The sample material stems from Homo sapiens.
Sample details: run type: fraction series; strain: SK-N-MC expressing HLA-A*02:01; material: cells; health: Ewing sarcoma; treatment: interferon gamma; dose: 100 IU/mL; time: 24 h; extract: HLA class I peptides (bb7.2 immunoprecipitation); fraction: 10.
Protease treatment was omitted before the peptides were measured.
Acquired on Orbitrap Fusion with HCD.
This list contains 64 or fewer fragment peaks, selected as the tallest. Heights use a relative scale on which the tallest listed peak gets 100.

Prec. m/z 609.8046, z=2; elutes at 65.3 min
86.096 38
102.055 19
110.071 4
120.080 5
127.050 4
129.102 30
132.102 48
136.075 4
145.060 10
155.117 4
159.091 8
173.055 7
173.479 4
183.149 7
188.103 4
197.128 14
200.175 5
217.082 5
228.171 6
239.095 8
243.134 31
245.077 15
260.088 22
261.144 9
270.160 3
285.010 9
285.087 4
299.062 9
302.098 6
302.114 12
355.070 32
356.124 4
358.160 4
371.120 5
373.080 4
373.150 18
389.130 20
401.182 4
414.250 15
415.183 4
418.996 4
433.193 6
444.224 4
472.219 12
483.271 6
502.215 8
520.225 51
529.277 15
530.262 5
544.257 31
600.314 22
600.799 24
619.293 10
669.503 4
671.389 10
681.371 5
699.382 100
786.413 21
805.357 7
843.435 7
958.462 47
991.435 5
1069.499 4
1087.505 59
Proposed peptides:
1. KVWDAVSGDEL 0.99
Mods: none
Molecular formula: C54H83N13O19
Mass error: +1.5 ppm
Share of listed intensity explained: 81%
Bond coverage: 9 of 10
Source protein: Serine-threonine kinase receptor-associated protein (STRAP, Q9Y3F4)
Residues: 84-94
Measured neutral mass: 1217.595 Da
Residues the ladder does not order: K1-V2
Marked peaks: 699.38 is b6; 1087.51 is b10; 520.23 is y5; 132.10 is y1; 958.46 is b9; 86.10 is imm L/I; 544.26 is b10++; 243.13 is y2-H2O; 600.80 is parent-H2O++; 600.31 is b5; 260.09 is internal SGD; 786.41 is b7; 389.13 is internal SGDE; 102.06 is imm E; 373.15 is internal WDA; 245.08 is internal DE; 414.25 is b3; 529.28 is b4; 302.11 is internal WD; 472.22 is internal VWDA; 145.06 is internal SG; 671.39 is a6; 619.29 is y6; 261.14 is y2; 502.22 is y5-H2O; 159.09 is imm W; 173.06 is internal GD; 843.44 is b8; 805.36 is y8; 302.10 is internal GDE; 433.19 is y4; 228.17 is b2; 681.37 is b6-H2O; 991.44 is y9; 200.18 is a2; 217.08 is internal DE-CO; 401.18 is internal VWD; 415.18 is y4-H2O; 358.16 is y3-H2O; 127.05 is internal SG-H2O; 1069.50 is b10-H2O